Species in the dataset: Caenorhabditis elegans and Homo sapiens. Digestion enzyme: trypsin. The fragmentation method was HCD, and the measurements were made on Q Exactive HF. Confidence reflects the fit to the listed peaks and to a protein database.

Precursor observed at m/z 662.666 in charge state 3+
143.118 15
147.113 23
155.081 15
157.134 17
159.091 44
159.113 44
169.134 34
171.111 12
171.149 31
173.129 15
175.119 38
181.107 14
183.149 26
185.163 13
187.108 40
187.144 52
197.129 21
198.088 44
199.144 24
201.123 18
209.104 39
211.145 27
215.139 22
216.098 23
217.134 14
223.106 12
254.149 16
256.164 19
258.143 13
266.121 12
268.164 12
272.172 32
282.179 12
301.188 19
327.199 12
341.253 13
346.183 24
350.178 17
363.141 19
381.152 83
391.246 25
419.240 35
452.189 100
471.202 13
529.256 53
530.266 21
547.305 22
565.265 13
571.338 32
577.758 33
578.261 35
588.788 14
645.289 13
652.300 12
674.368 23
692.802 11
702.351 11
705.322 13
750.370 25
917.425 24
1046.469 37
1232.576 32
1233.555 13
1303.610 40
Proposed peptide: GSAITGPVAK[Carboxymethyl]EC[Carbamidomethyl]ADLWPR
Confidence: 0.75
Not ruled out: other (0.25)
Neutral mass: 1984.976 Da
Identified fragments: 159.091 is immonium W, 175.119 is y1, 198.088 is b3-H2O, 216.098 is b3, 254.149 is int(GPV), 268.164 is int(PVA), 272.172 is y2, 571.338 is y4, 750.370 is y12 2+, 917.425 is y7, 1046.469 is y8, 1232.576 is y9, 1303.610 is y10